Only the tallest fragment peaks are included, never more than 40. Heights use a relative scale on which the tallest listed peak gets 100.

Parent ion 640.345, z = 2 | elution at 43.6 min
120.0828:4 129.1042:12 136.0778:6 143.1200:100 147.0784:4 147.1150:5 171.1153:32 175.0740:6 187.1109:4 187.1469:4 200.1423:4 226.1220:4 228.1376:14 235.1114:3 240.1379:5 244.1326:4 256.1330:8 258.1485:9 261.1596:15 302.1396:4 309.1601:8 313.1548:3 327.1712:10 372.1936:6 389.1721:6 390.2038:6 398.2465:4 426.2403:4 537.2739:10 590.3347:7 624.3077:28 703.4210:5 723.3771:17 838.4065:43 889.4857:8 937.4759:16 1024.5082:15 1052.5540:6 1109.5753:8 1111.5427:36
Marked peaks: 590.33 = y6, 703.42 = y7 +I, 889.49 = y9 +GE, 1052.55 = y10 +Y, 1109.58 = y11 +G, 171.12 = b1 +[+57.0215]-L, 228.14 = b2 +G, 143.12 = a1, 200.14 = a2, 226.12 = int. VSG-H2O, 244.13 = int. VSG, 136.08 = immonium Y
Interpretation: [+57.0215]-LGYGEIATVSGR (uncertain, 40%)

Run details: Sample conditions: material: bacterial cells; medium: meat simulation medium; time: exponential growth phase. Peptides were produced with trypsin as the protease. MS instrument: Q Exactive HF-X | fragmentation: HCD.